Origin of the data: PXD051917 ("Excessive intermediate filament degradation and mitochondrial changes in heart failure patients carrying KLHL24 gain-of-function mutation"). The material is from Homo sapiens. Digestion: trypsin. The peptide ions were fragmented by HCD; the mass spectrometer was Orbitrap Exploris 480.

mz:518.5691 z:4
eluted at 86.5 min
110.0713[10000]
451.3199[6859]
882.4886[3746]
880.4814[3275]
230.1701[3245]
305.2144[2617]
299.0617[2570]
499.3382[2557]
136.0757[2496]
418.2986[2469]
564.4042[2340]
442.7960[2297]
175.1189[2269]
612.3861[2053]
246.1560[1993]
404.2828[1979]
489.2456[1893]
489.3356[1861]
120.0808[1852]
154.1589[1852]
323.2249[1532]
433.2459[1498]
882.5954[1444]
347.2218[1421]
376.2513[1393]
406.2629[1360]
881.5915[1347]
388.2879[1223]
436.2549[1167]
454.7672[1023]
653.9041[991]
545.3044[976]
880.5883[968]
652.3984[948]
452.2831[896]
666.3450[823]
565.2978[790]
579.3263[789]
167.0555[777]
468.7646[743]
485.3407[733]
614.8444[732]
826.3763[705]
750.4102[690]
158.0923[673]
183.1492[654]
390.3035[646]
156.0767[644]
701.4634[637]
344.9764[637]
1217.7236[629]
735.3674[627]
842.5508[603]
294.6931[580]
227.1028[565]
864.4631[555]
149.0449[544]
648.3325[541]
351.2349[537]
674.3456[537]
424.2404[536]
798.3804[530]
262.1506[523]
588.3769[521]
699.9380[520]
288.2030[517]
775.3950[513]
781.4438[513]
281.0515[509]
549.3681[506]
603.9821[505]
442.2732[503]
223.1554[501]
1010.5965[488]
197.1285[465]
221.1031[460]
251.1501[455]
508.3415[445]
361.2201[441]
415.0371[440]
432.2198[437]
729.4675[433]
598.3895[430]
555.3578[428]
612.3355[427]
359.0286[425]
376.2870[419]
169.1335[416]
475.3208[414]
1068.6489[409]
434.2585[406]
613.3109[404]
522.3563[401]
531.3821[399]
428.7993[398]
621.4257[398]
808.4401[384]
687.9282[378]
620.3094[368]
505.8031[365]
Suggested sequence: [+304.2071]-FK[+304.2071]IPEM[+15.9949]HLK[+304.2071] (high)
Chemical formula: C78[13C]21H162N16[15N]6O22S | Calculated monoisotopic mass: 2070.2481 Da | Mass error: -0.4 ppm | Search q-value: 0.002 | Source protein: Neuroblast differentiation-associated protein AHNAK (AHNAK, Q09666) | Residues: 3733-3741 | Neutral mass: 2070.247 Da
Ion assignments: 451.3199 y1, 564.4042 y2, 701.4634 y3, 351.2349 y3^2+, 452.2831 b1, 442.7960 b2^2+, 499.3382 b3^2+, 612.3861 b5^2+, 1010.5965 y6-CH4SO, 110.0713 immonium H, 120.0808 immonium F, 305.2144 intact tag
Another precursor seems to contribute: [+304.2071]-ALYETELADAR, 3+, precursor 519.28. Ions: 175.1189 y1, 246.1560 y2, 432.2198 y4, 489.3356 b2, 545.3044 y5, 652.3984 b3, 674.3456 y6, 775.3950 y7, 781.4438 b4, 882.4886 b5